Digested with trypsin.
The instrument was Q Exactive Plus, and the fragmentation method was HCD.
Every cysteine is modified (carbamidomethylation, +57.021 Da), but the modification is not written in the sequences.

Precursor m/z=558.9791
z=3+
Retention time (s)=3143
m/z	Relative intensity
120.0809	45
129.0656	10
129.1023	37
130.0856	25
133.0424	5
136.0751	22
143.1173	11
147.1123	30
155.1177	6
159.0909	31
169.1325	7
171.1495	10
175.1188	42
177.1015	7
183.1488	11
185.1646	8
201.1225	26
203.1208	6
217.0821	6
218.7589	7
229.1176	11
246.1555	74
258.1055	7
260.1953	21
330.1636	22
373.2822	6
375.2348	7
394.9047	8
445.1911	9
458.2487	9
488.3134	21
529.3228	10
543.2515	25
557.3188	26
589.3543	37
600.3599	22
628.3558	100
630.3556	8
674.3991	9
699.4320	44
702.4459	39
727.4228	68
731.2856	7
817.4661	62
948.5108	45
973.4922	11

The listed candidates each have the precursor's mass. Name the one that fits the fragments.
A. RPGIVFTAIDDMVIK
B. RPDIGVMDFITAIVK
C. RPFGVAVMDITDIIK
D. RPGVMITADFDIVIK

Candidate C: RPFGVAVMDITDIIK. Looking at matched b and y ions, we get 2 for A, 1 for B, 13 for C and 2 for D.

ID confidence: 99%
What each peak is: 628.3558 is b6+, 727.4228 is b7+, 817.4661 is y7+, 948.5108 is y8+, 120.0809 is immonium F, 699.4320 is a7+, 702.4459 is y6+, 129.1023 is y1-H2O+, 589.3543 is y5+, 147.1123 is y1+, 557.3188 is b5+, 201.1225 is internal DI-CO, 130.0856 is y1-NH3+, 330.1636 is internal DIT, 600.3599 is a6+, 260.1953 is y2+, 488.3134 is y4+, 229.1176 is internal DI, 973.4922 is b9+, 529.3228 is a5+, 458.2487 is b4+, 445.1911 is internal DITD, 373.2822 is y3+, 217.0821 is internal TD